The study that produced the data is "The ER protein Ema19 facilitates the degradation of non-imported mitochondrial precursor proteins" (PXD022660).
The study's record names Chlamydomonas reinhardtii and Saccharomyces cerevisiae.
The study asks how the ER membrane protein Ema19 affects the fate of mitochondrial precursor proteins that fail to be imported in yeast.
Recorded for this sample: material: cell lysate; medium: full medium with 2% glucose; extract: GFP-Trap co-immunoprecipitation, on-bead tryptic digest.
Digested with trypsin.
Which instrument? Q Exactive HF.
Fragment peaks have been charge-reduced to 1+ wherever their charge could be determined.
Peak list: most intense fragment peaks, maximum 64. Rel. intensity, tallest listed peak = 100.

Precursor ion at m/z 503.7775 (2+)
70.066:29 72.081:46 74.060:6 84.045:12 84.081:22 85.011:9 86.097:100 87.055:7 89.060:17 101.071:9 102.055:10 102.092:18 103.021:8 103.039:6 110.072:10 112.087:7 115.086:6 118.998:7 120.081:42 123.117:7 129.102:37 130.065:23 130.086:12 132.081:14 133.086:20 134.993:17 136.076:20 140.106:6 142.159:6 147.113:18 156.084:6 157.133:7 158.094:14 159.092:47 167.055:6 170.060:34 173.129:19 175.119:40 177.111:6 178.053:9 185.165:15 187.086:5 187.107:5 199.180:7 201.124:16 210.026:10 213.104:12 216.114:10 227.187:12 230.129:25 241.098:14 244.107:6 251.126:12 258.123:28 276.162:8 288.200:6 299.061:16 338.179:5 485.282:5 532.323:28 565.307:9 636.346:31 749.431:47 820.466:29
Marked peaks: 86.097 = imm. L/I, 87.055 = imm. N, 112.087 = imm. R-NH3, 136.076 = imm. Y, 158.094 = y1-NH3, 159.092 = imm. W, 175.119 = y1, 230.129 = a2, 258.123 = b2, 338.179 = y2, 565.307 = y4, 636.346 = y5, 749.431 = y6, 820.466 = y7
Putative IDs:
* WALANLYR (50%)
* WALANIYR (50%)